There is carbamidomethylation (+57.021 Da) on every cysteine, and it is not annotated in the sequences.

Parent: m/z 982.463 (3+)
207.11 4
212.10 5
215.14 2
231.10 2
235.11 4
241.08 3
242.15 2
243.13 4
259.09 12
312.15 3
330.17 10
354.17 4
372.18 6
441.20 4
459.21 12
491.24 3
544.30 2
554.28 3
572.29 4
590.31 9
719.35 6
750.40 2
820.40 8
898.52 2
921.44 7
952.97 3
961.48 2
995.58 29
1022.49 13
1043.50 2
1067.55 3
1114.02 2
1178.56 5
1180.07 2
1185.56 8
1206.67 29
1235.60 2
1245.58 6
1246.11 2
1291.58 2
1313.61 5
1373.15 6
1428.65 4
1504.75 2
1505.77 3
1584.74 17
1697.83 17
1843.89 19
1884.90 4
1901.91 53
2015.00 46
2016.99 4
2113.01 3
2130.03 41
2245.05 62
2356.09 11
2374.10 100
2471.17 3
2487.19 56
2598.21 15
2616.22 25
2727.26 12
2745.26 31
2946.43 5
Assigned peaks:
  491.24 y4+
  590.31 y5+ +V
  719.35 y6+ +E
  820.40 y7+ +T
  921.44 y8+ +T
  1022.49 y9+ +T
  1185.56 y10+ +Y
  1313.61 y11+ +Q
  1428.65 y12+ +D
  1584.74 y13+ +R
  1697.83 y14+ +L
  1901.91 y16+ +GF
  2015.00 y17+ +L
  2130.03 y18+ +D
  2245.05 y19+ +D
  2374.10 y20+ +E
  2487.19 y21+ +L
  2616.22 y22+ +E
  2745.26 y23+ +E
  1373.15 y23++
  330.17 b3+ +SLE
  459.21 b4+ +E
  572.29 b5+ +L
  1114.02 b19++
  2356.09 b20+ +E
  1178.56 b20++
  1884.90 y16-NH3+
  2113.01 y18-NH3+
  2598.21 y22-H2O+
  2727.26 y23-H2O+
  312.15 b3-H2O+
  441.20 b4-H2O+
  554.28 b5-H2O+
  544.30 a5+
  215.14 int LE-CO
  231.10 int TE
  241.08 int EE-H2O
  243.13 int LE
  259.09 int EE
  354.17 int LEE-H2O
  372.18 int LEE
Possible identities:
* SLEELEDDLGFLRDQYTTTEVNMAR | 99%
Theoretical neutral mass: 2944.3760 Da
Intensity explained: 82%
Backbone bonds with an ion: 19 of 24
Protein match: Prefoldin subunit 3 (NEMVEDRAFT_v1g176056, A7T0Y5)
Organism: Nematostella vectensis
Observed mass: 2944.367 Da
Order not shown by the fragments: S1-L2, G10-F11, N22-R25

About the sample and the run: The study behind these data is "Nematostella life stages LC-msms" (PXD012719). The sample derives from Nematostella vectensis. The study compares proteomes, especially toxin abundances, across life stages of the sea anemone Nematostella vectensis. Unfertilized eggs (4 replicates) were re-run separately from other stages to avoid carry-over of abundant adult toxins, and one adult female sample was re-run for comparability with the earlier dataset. Proteins were subjected to digestion with trypsin. The instrument in this experiment was Q Exactive. Peaks come from MaxQuant's processed lists, in which most multiply charged fragments are given as 1+.